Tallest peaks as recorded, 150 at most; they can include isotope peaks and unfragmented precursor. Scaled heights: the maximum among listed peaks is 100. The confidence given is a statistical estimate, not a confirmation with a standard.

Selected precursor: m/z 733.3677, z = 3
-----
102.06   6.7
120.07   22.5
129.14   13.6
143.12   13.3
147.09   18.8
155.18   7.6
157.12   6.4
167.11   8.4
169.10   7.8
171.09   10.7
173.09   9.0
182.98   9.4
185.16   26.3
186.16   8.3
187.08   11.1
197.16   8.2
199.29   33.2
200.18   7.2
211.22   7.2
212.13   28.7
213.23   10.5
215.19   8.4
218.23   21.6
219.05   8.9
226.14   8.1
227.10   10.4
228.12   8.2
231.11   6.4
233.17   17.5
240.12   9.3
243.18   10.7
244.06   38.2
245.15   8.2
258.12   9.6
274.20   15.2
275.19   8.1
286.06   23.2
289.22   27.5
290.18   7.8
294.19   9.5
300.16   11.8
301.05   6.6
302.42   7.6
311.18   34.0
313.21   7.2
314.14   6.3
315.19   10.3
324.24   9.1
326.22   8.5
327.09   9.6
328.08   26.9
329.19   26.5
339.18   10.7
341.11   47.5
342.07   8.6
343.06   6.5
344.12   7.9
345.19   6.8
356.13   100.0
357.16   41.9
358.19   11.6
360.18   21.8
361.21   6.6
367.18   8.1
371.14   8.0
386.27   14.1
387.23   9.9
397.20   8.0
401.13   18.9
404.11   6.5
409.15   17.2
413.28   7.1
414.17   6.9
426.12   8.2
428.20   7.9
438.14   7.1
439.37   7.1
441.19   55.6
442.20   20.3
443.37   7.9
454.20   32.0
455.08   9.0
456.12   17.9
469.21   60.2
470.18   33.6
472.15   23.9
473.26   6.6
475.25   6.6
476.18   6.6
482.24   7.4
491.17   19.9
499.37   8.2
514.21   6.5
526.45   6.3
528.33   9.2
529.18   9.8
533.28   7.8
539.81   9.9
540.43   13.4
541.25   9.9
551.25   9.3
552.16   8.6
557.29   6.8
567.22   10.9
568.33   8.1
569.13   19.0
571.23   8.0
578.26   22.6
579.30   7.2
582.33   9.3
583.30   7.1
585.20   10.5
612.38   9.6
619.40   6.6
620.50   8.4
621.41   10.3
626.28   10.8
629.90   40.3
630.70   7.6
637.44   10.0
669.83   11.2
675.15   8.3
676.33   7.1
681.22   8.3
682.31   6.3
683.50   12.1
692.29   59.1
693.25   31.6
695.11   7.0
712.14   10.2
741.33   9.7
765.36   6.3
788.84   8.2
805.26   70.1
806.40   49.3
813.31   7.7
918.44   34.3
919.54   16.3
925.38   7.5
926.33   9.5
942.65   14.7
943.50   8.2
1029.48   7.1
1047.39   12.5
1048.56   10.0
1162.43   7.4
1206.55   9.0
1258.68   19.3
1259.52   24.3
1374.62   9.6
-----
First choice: [-18.0106]-EMLIADGIDPNELLNSMAAAK (prob. 0.75)
Precursor neutral mass: 2197.081 Da
Ion assignments: 356.13 = b3; 805.26 = y8; 469.21 = b4; 692.29 = y7; 441.19 = a4; 629.90 = y12^2; 918.44 = y9; 693.25 = y7 isotope; 289.22 = y3; 328.08 = a3 or b6^2; 578.26 = y6; 360.18 = y4; 218.23 = y2; 491.17 = y5; 1258.68 = y12; 147.09 = y1; 919.54 = y9 isotope; 579.30 = y6 isotope; 1029.48 = y10-H2O; 361.21 = y4 isotope

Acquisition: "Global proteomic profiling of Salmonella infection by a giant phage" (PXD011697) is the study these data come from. The origin of the sample is Salmonella phage SPN3US. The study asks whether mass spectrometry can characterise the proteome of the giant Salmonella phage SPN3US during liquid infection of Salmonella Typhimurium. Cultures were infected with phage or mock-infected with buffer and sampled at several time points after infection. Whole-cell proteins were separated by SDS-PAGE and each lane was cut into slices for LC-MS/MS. Sample conditions: material: cells; medium: M9CA medium with glucose. Proteins were subjected to digestion with trypsin. The experiment used Orbitrap Fusion Lumos as its mass spectrometer. MS2 resolution: low (0.5 m/z tolerance).